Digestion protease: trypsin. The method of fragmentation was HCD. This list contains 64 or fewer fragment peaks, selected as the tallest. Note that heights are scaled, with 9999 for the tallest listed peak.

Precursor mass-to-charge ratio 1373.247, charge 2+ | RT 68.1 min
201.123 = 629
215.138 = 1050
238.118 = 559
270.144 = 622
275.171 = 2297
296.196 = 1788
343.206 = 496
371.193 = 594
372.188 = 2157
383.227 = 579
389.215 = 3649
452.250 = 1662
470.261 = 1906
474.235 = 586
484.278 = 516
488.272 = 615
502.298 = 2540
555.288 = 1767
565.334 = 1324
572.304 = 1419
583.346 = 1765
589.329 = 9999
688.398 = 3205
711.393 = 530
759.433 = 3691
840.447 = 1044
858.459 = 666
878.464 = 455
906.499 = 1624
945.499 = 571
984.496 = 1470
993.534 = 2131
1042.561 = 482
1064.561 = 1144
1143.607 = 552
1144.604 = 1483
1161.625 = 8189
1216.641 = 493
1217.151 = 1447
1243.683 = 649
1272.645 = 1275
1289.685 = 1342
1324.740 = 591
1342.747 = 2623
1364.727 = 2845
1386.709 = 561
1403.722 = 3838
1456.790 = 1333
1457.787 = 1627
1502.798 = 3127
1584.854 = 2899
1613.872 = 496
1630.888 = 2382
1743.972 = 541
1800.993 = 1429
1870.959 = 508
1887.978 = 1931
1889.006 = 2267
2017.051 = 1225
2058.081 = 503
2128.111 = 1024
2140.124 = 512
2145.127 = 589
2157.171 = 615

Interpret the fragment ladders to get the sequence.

For the precursor at m/z 1373.247 in charge state 2+, the neutral mass is 2744.479 Da.

y-ion series, C-terminus onward, starting at 19.018 (water plus a proton):
y ion 275.171: +256.153 = possibly K + Q (order not shown)
y ion 389.215: +114.044 = N
y ion 502.298: +113.083 = L/I
y ion 589.329: +87.031 = S
y ion 688.398: +99.069 = V
y ion 759.433: +71.035 = A
y ion 906.499: +147.066 = F
y ion 993.534: +87.035 = S
y ion 1064.561: +71.027 = A
y ion 1161.625: +97.064 = P
y ion 1289.685: +128.060 = Q
y ion 1403.722: +114.037 = N
y ion 1502.798: +99.076 = V
y ion 1630.888: +128.090 = K
y ion 1743.972: +113.084 = L/I
y ion 1800.993: +57.021 = G
y ion 2017.051: +216.058 = possibly D + T, or E + S (order not shown)
y ion 2145.127: +128.076 = Q
MH+ exceeds the last y ion by 600.36, corresponding to a gap that this step does not resolve

b ladder as read from the N-terminus, with a proton (1.007) as the base:
b2 215.138: +214.131 = possibly L/I + T (order not shown)
b ion 488.272: +273.134 = possibly C(+57.02) + L/I (order not shown)
b ion 858.459: +370.187 = a gap that this step does not resolve
b ion 945.499: +87.040 = S
b ion 1243.683: +298.184 = a gap that this step does not resolve
b ion 1342.747: +99.064 = V
b ion 1456.790: +114.043 = N
b ion 1584.854: +128.064 = Q
b ion 2058.081: +473.227 = a gap that this step does not resolve

Given the precursor mass, the b ion at 488.272 and the y ion at 2145.127 break bonds that are 113.10 apart: L/I
Given the precursor mass, the b ion at 858.459 and the y ion at 2017.051 break bonds that are 129.02 apart: E

Partial sequence: <214.131><273.134>LQESGLKVNQPASFAVSLN<256.153>. L = Leu or Ile.

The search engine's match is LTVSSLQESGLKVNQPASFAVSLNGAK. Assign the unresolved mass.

The gap of 214.131 is LT, calculated 214.132.
The gap of 273.134 is VSS, calculated 273.132.
The gap of 256.153 is GAK, calculated 256.154.
Its calculated mass is 2744.471 Da, and the precursor gives 2744.479.

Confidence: confident, 99%
Fragment ions:
589.329	y6+
1161.625	y12+
1403.722	y14+
759.433	y8+
389.215	y4+
688.398	y7+
1502.798	y15+
1584.854	b15+
1364.727	p-NH3++
1342.747	b13+
502.298	y5+
1630.888	y16+
275.171	y3+
372.188	y4-NH3+
993.534	y10+
470.261	b5-H2O+
296.196	b3-H2O+
583.346	b6-H2O+
1457.787	b14+ M+1
906.499	y9+
1144.604	y12-NH3+
984.496	b10-H2O+
1800.993	y18+
572.304	y6-NH3+
1289.685	y13+
1456.790	b14+
1272.645	y13-NH3+
2017.051	y20+
1064.561	y11+
215.138	b2+
840.447	b8-H2O+
2128.111	y21-NH3+
858.459	b8+
1243.683	b12+
201.123	y2-NH3+
2157.171	b21+
488.272	b5+
371.193	internal LQE
1324.740	b13-H2O+
2145.127	y21+
474.235	internal PASFA
383.227	b4-H2O+
945.499	b9+
1386.709	y14-NH3+
1143.607	y12-H2O+
1743.972	y17+
711.393	b7-H2O+
2140.124	b21-NH3+
2058.081	b20+
1613.872	y16-NH3+
1216.641	y24++